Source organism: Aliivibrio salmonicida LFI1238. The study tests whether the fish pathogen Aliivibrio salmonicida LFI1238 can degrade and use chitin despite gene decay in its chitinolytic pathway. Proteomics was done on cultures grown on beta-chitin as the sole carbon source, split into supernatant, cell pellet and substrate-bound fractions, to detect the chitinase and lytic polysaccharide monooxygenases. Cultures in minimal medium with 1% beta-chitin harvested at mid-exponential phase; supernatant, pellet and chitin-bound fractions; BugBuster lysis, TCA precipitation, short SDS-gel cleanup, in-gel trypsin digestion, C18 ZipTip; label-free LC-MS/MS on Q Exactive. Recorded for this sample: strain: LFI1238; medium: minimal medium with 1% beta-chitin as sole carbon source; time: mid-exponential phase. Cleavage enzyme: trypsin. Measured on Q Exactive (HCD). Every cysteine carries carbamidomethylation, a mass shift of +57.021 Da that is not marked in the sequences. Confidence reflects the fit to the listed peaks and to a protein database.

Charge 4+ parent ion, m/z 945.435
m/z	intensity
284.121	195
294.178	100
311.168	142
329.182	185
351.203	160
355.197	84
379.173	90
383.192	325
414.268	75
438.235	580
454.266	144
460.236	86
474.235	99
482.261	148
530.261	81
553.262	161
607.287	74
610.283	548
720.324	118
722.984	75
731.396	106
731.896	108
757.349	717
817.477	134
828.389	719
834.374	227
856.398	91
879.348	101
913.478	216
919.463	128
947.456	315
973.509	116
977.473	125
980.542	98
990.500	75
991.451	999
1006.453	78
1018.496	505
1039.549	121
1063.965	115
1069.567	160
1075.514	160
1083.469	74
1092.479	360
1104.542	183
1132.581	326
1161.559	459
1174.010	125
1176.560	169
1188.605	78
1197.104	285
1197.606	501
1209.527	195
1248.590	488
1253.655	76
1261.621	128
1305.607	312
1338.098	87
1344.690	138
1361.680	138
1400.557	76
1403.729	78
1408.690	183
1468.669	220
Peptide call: FADRTENLAGTEYKDN[Deamidated]GQDGYALSGIYAFGDSGFK 0.90; or FADRTENLAGTEYKDNGQ[Deamidated]DGYALSGIYAFGDSGFK 0.10
Formula: C167H240N42O59
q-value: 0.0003
Observed mass: 3777.711 Da
Explained peaks (best match): {"y9": 991.451, "y8": 828.389, "y7": 757.349, "y4": 438.235, "y6": 610.283, "b9": 1018.496, "y12": 1248.590, "y11": 1161.559, "b20^2+": 1092.479, "b8": 947.456, "b12": 1305.607, "b7": 834.374, "b13": 1468.669, "b22^2+": 1209.527, "int. ALSG": 329.182, "y10": 1104.542, "b11": 1176.560, "y5": 553.262, "b10": 1075.514, "y3": 351.203, "y13": 1361.680, "a8": 919.463, "b21^2+": 1174.010, "b6": 720.324, "b19^2+": 1063.965, "y2": 294.178, "b8^2+": 474.235, "b15^2+": 856.398, "b25^2+": 1338.098, "b18^2+": 1006.453, "a9": 990.500, "b20-H2O^2+": 1083.469}